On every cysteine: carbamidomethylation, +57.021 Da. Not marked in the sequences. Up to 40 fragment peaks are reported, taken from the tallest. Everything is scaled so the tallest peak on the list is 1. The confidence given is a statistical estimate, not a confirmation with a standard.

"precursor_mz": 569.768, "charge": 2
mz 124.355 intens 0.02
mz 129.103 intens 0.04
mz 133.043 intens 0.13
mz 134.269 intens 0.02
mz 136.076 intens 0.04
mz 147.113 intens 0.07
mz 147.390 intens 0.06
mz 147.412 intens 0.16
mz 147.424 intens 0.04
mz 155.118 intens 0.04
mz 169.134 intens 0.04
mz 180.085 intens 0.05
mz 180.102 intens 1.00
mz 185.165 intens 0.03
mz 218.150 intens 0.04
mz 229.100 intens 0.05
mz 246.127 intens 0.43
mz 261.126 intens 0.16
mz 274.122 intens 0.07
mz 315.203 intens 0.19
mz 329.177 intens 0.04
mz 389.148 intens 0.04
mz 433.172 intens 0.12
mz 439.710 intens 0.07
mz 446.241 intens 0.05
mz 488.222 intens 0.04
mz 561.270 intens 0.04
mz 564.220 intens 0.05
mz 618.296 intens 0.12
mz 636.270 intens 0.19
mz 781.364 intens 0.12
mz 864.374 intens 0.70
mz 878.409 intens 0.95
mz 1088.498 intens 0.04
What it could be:
- LM(+15.99)PYGDMPAK (confidence 99%)
Modified residues: oxidation on M2
Molecular formula: C50H79N11O15S2
Matched intensity: 38%
Bond coverage: 8 of 9
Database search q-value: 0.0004
From protein: Myotubularin-related protein 10-B (LOC113503600, A0A7E5WL24)
Position in protein: 118-127
Protein's organism: Trichoplusia ni
Stretches of unproven order: L1-M2
Fragment matches: y1 = 147.113 | y2 = 218.150 | y3 = 315.203 | y4 = 446.241 | y5 = 561.270 | y6 = 618.296 | y7 = 781.364 | y8 = 878.409 | y8^2+ = 439.710 | b2 = 261.126 | y1-18 = 129.103 | internal PYGD = 433.172 | imm Y = 136.076

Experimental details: Species listed for the study: Spodoptera frugiperda and Trichoplusia ni. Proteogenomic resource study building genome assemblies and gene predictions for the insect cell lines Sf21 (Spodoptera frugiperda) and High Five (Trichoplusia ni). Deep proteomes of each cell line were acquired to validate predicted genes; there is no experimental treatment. Proteins were digested with trypsin. Fragment peaks have been charge-reduced to 1+ wherever their charge could be determined.